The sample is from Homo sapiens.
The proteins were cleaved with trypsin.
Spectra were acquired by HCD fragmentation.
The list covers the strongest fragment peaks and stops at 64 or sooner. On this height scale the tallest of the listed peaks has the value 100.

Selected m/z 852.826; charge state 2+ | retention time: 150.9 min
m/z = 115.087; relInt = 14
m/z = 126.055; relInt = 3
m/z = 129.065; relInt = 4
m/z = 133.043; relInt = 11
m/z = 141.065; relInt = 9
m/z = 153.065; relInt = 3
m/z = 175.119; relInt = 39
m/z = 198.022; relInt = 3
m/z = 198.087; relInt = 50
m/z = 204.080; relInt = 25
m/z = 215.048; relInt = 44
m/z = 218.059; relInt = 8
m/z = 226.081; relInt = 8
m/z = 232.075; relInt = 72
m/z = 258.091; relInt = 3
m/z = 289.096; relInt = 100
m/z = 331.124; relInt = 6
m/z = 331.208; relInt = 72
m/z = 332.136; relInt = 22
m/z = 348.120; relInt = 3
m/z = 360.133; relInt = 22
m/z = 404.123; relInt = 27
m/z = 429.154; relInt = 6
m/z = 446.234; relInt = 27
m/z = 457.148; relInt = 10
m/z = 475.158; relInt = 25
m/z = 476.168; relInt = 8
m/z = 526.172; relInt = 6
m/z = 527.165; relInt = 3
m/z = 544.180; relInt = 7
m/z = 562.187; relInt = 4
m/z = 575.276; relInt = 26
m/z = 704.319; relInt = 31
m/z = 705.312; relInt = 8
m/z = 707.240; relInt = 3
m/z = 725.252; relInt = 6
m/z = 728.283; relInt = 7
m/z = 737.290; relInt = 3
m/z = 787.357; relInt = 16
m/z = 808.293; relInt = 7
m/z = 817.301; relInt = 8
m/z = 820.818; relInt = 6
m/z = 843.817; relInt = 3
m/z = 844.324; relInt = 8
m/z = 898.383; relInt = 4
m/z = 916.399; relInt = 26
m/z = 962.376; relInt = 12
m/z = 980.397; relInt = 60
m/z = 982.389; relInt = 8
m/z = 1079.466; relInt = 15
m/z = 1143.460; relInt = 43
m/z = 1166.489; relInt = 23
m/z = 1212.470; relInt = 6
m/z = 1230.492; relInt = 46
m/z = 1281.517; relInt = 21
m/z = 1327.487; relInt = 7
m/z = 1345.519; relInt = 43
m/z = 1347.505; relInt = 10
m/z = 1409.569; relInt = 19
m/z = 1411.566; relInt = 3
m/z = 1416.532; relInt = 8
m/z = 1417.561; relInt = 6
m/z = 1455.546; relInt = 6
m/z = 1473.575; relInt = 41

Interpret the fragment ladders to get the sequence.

Since the precursor at m/z 852.826 has charge 2+, its neutral mass is 1703.637 Da.

The y ladder begins at 19.018 (water plus a proton) and is read from the C-terminus:
y1 175.119: +156.101 = R
y 331.208: +156.089 = a gap that fits R, or G + V (order open)
y 446.234: +115.026 = D
y 575.276: +129.042 = E
y 704.319: +129.043 = E
y 980.397: +276.078 = a gap that fits E + M(+15.99) (order open)
y 1143.460: +163.063 = Y
y 1230.492: +87.032 = S
y 1345.519: +115.027 = D
y 1473.575: +128.056 = a gap that fits Q, or A + G (order open)
Remaining mass between the last y ion and MH+: 231.07 = a gap that fits A + C(+57.02) (order open)

b ladder, starting at 1.007 for a proton, read from the N-terminus:
b2 232.075: +231.068 = a gap that fits A + C(+57.02) (order open)
b3 289.096: +57.021 = G
b4 360.133: +71.037 = A
b5 475.158: +115.025 = D
b6 562.187: +87.029 = S
b7 725.252: +163.065 = Y

Together the steps give <231.068>GADSY<276.078>EED<156.089>R, with each open stretch written as its mass.

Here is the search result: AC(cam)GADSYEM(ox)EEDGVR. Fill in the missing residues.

231.068: AC(cam), 231.068 by calculation
276.078: EM(ox), 276.078 by calculation
156.089: GV, 156.090 by calculation
Whole peptide: calculated 1703.640 Da, measured 1703.637.

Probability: 0.99
Fragment annotation: 129.065 is internal-GA, 133.043 is imm C(cam), 175.119 is y1, 204.080 is a2, 218.059 is internal-C(cam)G, 232.075 is b2, 289.096 is b3, 331.124 is internal-GADS, 331.208 is y3, 332.136 is a4, 360.133 is b4, 404.123 is internal-C(cam)GAD, 446.234 is y4, 457.148 is b5-H2O, 475.158 is b5, 544.180 is b6-H2O, 562.187 is b6, 575.276 is y5, 704.319 is y6, 707.240 is b7-H2O, 725.252 is b7, 728.283 is y13-H2O++, 737.290 is y13++, 787.357 is y7-CH4SO, 808.293 is y14-H2O++, 817.301 is y14++, 843.817 is prec-H2O++, 916.399 is y8-CH4SO, 962.376 is y8-H2O, 980.397 is y8, 1079.466 is y9-CH4SO, 1143.460 is y9, 1166.489 is y10-CH4SO, 1212.470 is y10-H2O, 1230.492 is y10, 1281.517 is y11-CH4SO, 1345.519 is y11, 1409.569 is y13-CH4SO, 1473.575 is y13